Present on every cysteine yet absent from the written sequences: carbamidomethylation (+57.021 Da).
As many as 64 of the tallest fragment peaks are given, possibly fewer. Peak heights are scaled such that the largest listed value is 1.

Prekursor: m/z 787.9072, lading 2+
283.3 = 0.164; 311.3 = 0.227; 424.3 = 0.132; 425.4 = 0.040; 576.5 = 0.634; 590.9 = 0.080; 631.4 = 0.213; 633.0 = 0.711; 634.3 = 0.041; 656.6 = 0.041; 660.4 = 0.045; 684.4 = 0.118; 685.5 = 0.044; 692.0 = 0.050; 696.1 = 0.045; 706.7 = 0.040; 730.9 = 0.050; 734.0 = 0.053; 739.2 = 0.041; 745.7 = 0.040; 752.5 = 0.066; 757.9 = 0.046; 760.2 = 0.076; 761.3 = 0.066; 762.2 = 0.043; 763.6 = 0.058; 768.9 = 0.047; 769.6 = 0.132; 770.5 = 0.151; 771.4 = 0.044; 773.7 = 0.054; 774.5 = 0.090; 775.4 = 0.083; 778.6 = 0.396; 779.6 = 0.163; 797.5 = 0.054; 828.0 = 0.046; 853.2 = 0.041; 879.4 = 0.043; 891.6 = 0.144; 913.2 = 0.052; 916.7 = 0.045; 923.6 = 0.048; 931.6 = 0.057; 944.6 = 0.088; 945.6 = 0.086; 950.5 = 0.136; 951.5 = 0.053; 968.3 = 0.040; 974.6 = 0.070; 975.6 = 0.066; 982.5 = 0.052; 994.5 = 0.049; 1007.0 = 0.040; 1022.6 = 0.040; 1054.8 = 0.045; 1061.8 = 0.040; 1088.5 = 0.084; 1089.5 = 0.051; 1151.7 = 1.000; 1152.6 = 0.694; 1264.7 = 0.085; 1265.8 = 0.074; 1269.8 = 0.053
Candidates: {"FYLPYIFPNICK": 0.99}
Modified residues: only the fixed ones
Formula: C79H111N15O17S
Precursor error: -0.3 ppm
Matched intensity: 66%
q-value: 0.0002
Source protein: Ral GTPase-activating protein subunit alpha-1 (Ralgapa1, Q6GYP7)
Species: Mus musculus
Neutral mass: 1573.800 Da
Residues the ladder does not order: F1-Y2, P4-Y5, P8-K12
Matched peaks:
631.4 y5
778.6 y6
891.6 y7
1151.7 y9
576.5 y9(2+)
1264.7 y10
633.0 y10(2+)
311.3 b2
424.3 b3
684.4 b5
797.5 b6
944.6 b7
283.3 a2
769.6 a6
425.4 b3+i
685.5 b5+i
779.6 y6+i
1152.6 y9+i
1265.8 y10+i

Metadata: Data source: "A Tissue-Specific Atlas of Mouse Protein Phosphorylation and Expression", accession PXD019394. Source organism: Mus musculus. Protease used: trypsin. MS2 spectra: CID, acquired on LTQ Orbitrap. Expect fragment mass errors of up to 0.5 m/z.